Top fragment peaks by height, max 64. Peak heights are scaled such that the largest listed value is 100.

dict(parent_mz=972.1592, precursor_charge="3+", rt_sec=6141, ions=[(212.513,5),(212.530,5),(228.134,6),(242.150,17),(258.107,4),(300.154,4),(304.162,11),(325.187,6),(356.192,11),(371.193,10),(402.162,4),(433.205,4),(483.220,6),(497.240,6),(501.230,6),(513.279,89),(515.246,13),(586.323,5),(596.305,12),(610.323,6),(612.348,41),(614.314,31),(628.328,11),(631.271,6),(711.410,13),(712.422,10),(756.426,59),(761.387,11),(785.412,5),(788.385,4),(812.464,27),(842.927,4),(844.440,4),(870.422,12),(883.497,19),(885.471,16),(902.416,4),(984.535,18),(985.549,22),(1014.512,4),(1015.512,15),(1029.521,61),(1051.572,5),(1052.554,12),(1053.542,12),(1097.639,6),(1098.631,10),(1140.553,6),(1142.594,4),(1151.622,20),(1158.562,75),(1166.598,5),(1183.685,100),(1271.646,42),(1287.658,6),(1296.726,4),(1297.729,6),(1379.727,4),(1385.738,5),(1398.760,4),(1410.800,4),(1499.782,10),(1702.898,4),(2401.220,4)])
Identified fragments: 300.154 b3 | 304.162 y2 | 433.205 y3 | 497.240 b5-H2O | 515.246 b5 | 610.323 b6-H2O | 628.328 b6 | 756.426 y6 | 885.471 y7 | 1029.521 y9 | 1140.553 y10-H2O | 1158.562 y10 | 1271.646 y11 | 1287.658 b13
Match: ADLNTITESSAALQN[Deamidated]LIEGSEPILEER
Match confidence: 0.50
Not ruled out: ADLNTITESSAALQNLIEGSEPILEER as its M+1 isotope [0.30]; ADLNTITESSAALQ[Deamidated]NLIEGSEPILEER [0.10]
Observed mass: 2913.456 Da

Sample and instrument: The sample comes from Homo sapiens. The sample: material: lung tissue; clinical group: adjacent non-malignant lung tissue; method: nanoLC-MS/MS, Q Exactive Plus, data-dependent, label-free. Digest: trypsin. The fragments were produced by HCD.